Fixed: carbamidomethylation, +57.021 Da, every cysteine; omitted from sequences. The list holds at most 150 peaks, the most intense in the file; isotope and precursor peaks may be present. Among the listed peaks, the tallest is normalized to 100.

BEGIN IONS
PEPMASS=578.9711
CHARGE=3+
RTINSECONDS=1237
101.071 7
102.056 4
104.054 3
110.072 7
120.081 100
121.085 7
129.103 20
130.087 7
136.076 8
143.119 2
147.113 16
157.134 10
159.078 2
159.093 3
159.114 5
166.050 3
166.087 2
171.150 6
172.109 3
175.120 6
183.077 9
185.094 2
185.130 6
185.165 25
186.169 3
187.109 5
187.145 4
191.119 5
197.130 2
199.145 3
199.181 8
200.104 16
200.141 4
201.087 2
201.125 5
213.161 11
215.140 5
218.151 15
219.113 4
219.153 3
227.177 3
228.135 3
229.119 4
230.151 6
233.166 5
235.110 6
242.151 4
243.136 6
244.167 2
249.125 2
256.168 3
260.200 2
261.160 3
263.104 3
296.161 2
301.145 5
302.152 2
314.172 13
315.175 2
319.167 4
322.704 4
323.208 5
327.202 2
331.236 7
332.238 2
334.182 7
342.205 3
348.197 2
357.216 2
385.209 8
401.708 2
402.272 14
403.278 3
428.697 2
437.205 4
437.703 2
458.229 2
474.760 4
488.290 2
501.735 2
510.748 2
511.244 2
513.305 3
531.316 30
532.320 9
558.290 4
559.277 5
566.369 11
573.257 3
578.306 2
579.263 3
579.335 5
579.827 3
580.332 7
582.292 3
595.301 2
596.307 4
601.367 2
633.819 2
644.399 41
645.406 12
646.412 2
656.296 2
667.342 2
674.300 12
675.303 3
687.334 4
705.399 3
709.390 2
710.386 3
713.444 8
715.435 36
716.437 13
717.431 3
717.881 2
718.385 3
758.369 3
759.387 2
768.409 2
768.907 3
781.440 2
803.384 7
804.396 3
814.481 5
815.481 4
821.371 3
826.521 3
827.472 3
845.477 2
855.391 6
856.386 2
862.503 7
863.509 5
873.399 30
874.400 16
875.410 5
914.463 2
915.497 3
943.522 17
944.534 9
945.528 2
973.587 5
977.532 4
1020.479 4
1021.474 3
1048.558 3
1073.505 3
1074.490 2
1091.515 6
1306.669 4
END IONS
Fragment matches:
ion	m/z
F immonium	120.08
y6	644.40
y7	715.44
b8	873.40
y5	531.32
y1-H2O	129.10
b8 M+1	874.40
y1	147.11
b2	200.10
y2	218.15
y4	402.27
int AIE	314.17
y7 M+1	716.44
y6 M+1	645.41
int AI-CO	157.13
b2-NH3	183.08
y5 M+1	532.32
int AIEA	385.21
Q immonium	101.07
F immonium M+1	121.09
y8	862.50
y1-NH3	130.09
y3	331.24
int TK	230.15
int AI	185.13
b8-H2O	855.39
int IE	243.14
int DF-CO	235.11
b10	1091.52
int FA-CO	191.12
int IE-CO	215.14
b3	301.15
y2-NH3	201.13
b8 M+2	875.41
y8 M+1	863.51
b8^2	437.21
y9	977.53
E immonium	102.06
y6^2	322.70
y2-H2O	200.14
b5	558.29
b9	1020.48
b6	687.33
y12	1306.67
int FA	219.11
y5-H2O	513.31
b9 M+1	1021.47
a2	172.11
y4 M+1	403.28
y14^2 M+1	768.91
y13^2 M+1	718.39
y2 M+1	219.15
b10-H2O	1073.51
int DF	263.10
b7	758.37
y10	1048.56
int ALA	256.17
y14^2	768.41
b8-NH3^2	428.70
b14^2	759.39
int AIE-H2O	296.16
int AIE M+1	315.18
y13^2	717.88
y8-NH3	845.48
y3 M+1	332.24
y6 M+2	646.41
int Q[Deamidated]A	201.09
b9-H2O^2	501.74
b10-NH3	1074.49
b8^2 M+1	437.70
int KEQ[Deamidated]A	458.23
Proposed peptides:
  AQTKEQ[Deamidated]ADFAIEALAK (confidence 0.50)
  AQTKEQ[Deamidated]ADFALEALAK (confidence 0.50)
Measured neutral mass: 1733.891 Da

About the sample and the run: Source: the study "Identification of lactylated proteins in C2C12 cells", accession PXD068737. Organism of origin: Mus musculus. Enzyme used for proteolysis: trypsin. For these measurements the instrument was Orbitrap Exploris 480 and fragmentation was done by HCD.